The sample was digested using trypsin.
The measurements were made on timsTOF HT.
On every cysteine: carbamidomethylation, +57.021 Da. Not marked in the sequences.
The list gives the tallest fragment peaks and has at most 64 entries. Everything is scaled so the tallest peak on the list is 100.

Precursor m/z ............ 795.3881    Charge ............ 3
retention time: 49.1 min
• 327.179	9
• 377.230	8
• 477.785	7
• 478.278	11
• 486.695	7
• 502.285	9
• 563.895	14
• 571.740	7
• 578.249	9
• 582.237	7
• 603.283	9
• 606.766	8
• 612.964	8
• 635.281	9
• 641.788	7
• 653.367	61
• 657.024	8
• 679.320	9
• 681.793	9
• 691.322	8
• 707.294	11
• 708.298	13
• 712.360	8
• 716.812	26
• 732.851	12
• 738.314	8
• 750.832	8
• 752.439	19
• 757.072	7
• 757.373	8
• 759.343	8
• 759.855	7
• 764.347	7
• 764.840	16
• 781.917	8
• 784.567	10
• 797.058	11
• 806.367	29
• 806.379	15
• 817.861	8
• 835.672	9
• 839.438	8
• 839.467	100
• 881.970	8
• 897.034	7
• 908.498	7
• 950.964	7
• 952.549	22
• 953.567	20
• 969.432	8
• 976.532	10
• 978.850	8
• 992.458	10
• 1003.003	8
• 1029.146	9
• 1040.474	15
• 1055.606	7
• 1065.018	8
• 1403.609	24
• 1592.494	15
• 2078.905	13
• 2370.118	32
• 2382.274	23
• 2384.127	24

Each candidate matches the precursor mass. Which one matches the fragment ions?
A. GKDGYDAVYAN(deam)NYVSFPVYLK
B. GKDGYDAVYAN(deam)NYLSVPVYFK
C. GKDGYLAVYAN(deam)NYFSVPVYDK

Which one? B, GKDGYDAVYAN(deam)NYLSVPVYFK. How many b and y ions match? 9 for A, 12 for B and 0 for C.

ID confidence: 85%
Close rivals: GKDGYDAVYANN(deam)YLSVPVYFK (confidence 15%)
Assignments (top candidate): 839.467: y7; 653.367: y5; 806.367: b8; 716.812: b13(2+); 952.549: y8; 752.439: y6; 764.840: b14-NH3(2+); 1040.474: b10; 708.298: b13-NH3(2+); 707.294: b7; 635.281: b12(2+); 578.249: b11(2+); 839.438: y14(2+); 969.432: b9; 764.347: b14-H2O(2+)